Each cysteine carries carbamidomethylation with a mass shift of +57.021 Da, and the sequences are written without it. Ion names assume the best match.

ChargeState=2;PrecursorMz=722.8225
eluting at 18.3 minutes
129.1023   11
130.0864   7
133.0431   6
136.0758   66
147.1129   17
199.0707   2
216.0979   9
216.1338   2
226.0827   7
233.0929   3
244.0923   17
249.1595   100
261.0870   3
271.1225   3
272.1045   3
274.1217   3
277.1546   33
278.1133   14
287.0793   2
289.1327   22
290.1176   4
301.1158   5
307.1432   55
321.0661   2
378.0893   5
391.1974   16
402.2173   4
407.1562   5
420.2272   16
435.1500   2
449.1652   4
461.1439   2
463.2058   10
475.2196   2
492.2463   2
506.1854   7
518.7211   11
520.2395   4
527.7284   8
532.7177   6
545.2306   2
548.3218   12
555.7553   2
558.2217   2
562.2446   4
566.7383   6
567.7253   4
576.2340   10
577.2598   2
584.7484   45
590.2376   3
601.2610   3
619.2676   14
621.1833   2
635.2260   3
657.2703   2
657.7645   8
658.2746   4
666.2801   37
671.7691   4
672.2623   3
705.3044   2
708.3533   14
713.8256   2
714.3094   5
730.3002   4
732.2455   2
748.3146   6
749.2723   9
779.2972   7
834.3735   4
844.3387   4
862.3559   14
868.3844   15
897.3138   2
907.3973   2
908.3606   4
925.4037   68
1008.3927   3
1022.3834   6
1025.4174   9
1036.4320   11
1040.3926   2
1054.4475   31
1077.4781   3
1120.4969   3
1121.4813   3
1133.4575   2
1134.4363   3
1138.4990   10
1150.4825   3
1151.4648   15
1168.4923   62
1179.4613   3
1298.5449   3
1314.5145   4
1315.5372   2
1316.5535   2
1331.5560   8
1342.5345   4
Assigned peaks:
y1-H2O	129.10
y1-NH3	130.09
imm(C(cam))	133.04
imm(Y)	136.08
y1	147.11
internal NE-CO	216.10
internal NE-H2O	226.08
internal NE	244.09
a2	249.16
internal IC	274.12
b2	277.15
internal YN	278.11
y2-H2O	289.13
y2-NH3	290.12
internal NEG	301.12
y2	307.14
internal CC	321.07
internal GCC	378.09
b3	391.20
y3-H2O	402.22
internal YNE	407.16
y3	420.23
internal CCK	449.17
internal NEGC	461.14
y7²⁺	463.21
a4	492.25
internal GCCK	506.19
y8-H2O²⁺	518.72
b4	520.24
y8²⁺	527.73
y4	548.32
internal CCKI	562.24
y9-NH3²⁺	576.23
b5	577.26
y9²⁺	584.75
y10-H2O²⁺	657.27
y10-NH3²⁺	657.76
y10²⁺	666.28
y5	708.35
p-NH3²⁺	714.31
y6	868.38
b7	897.31
y7	925.40
b8-NH3	1008.39
b8	1025.42
y8-H2O	1036.43
y8	1054.45
b9-H2O	1120.50
b9-NH3	1121.48
b9	1138.50
y9-H2O	1150.48
y9-NH3	1151.46
y9	1168.49
y10	1331.56
Plausible peptides:
1. LYNEGCCKICK (0.99)
Mods: only the fixed ones
Elemental formula: C59H97N17O19S3
Calculated monoisotopic mass: 1443.6309 Da
Intensity explained: 83%
Cleavages seen: 10 of 10
Order not shown by the fragments: none

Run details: Experimental condition: run type: standard. Spectra were acquired by HCD fragmentation. Material: synthetic peptides.